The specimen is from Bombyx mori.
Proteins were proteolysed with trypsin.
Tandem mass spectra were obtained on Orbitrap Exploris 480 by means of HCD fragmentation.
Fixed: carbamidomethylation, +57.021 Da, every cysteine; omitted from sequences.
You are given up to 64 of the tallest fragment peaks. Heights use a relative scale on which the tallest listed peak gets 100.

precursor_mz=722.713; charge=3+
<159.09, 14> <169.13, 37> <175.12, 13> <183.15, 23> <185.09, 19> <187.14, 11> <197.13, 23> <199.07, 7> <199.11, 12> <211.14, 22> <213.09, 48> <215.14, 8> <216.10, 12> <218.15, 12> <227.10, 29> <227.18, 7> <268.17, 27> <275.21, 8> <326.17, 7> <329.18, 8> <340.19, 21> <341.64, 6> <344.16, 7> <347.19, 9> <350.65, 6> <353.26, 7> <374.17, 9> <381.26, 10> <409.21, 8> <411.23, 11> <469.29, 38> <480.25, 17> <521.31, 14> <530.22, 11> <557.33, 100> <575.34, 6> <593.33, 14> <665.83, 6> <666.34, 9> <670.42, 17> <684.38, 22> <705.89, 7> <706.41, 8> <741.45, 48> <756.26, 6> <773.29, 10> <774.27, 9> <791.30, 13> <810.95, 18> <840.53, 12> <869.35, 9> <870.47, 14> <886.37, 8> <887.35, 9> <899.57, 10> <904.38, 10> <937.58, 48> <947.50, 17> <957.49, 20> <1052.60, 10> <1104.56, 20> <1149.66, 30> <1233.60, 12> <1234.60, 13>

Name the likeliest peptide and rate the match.
TNQADCTILPDPVAIPIEAK
P(correct): 0.99
Could also be: nothing close

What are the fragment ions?
internal-PV-28 = 169.13 | internal-LP-28 = 183.15 | internal-PD-28 = 185.09 | internal-TI-28 = 187.14 | internal-PV = 197.13 | b2-17 = 199.07 | internal-LP = 211.14 | internal-PD = 213.09 | internal-TI = 215.14 | b2 = 216.10 | y2 = 218.15 | internal-IL = 227.18 | internal-PVA = 268.17 | internal-LPD = 326.17 | y3-18 = 329.18 | internal-PIE = 340.19 | b3 = 344.16 | y3 = 347.19 | internal-PDPV = 409.21 | internal-PIEA = 411.23 | y9^2+ = 469.29 | internal-PDPVA = 480.25 | b5 = 530.22 | y5 = 557.33 | y11^2+ = 575.34 | internal-PDPVAI = 593.33 | y6 = 670.42 | y7 = 741.45 | b7-18 = 773.29 | b7-17 = 774.27 | b7 = 791.30 | y8 = 840.53 | b8-18 = 886.37 | b8-17 = 887.35 | b8 = 904.38 | y9 = 937.58 | y10 = 1052.60 | y11 = 1149.66

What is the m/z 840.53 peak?
That peak, m/z 840.53, is y8: the last 8 residues (VAIPIEAK), charge 1+.

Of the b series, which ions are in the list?
b2, b3, b5, b7 and b8.